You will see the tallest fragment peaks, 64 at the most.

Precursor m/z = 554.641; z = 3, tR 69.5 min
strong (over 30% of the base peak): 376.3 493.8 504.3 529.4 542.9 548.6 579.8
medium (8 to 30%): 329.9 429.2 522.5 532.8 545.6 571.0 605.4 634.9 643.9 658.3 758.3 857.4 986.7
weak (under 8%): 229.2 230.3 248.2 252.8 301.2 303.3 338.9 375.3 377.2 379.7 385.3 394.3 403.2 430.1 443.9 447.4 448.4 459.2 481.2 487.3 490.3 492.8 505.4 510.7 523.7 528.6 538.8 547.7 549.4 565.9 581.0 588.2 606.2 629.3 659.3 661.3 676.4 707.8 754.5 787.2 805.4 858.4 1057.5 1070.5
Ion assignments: y1 = 376.3 | y2 = 504.3 | y3 = 605.4 | y4 = 676.4 | y5 = 805.4 | y5^2+ = 403.2 | b2 = 459.2 | b4 = 629.3 | b5 = 758.3 | b5^2+ = 379.7 | b6 = 857.4 | b6^2+ = 429.2 | b7 = 986.7 | b7^2+ = 493.8 | b8 = 1057.5 | b8^2+ = 529.4 | b9^2+ = 579.8 | b10^2+ = 643.9 | y2-NH3 = 487.3 | b9-H2O^2+ = 571.0 | b10-H2O^2+ = 634.9 | precursor-H2O^3+ = 548.6 | y1 13C = 377.2 | y2 13C = 505.4 | y3 13C = 606.2 | b6 13C = 858.4
Possible identities:
1. (tmt)-DNAVEVEATQK(tmt): 99%
Backbone bonds with an ion: 8 of 10
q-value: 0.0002
Source protein: Uncharacterized protein (PAPYR_7772, A0ABQ8UHE5)

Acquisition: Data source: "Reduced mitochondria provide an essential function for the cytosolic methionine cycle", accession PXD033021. Species sampled: Paratrimastix pyriformis. Recorded for this sample: material: cells; tmt channels: differential centrifugation subcellular fractions (LOPIT). Proteins were subjected to digestion with trypsin. Spectra were recorded on Orbitrap Fusion using CID fragmentation. Fragment masses are of low resolution, good to about 0.5 m/z.